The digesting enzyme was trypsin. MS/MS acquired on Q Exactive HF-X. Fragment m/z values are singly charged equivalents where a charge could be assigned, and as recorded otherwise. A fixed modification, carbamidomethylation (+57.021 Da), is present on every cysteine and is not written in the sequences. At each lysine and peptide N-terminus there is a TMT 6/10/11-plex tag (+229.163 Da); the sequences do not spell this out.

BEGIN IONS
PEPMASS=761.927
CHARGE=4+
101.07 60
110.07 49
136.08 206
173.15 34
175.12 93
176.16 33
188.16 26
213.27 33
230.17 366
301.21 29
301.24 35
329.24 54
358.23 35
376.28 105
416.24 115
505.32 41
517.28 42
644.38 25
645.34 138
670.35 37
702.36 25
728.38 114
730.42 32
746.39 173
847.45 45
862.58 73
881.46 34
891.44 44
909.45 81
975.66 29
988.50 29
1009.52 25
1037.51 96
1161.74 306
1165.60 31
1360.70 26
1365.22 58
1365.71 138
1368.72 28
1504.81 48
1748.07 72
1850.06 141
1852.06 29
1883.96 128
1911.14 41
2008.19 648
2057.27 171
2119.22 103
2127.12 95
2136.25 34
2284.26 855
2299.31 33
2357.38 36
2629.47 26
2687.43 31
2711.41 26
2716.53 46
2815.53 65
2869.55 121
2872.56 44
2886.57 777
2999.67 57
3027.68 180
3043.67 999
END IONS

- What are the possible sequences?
  1) ADTQTYQPYNKDWIKEK (prob. 0.99)

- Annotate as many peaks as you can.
  2008.19 y10+, 230.17 cleaved tag, 1161.74 y5+, 136.08 Y immonium, 746.39 b5+, 645.34 b4+, 1883.96 b12+, 416.24 b2+, 728.38 b5-H2O+, 376.28 y1+, 2119.22 y11-NH3+, 1037.51 b7+, 909.45 b6+, 862.58 y3+, 1748.07 y8+, 101.07 Q immonium, 847.45 internal PYNKD, 891.44 b6-H2O+, 517.28 b3+, 505.32 y2+, 1911.14 y9+, 2136.25 y11+, 881.46 a6+, 2299.31 y12+, 975.66 y4+, 301.21 b1+, 2629.47 y15+, 1009.52 a7+

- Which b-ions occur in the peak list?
  b1, b2, b3, b4, b5, b6, b7 and b12.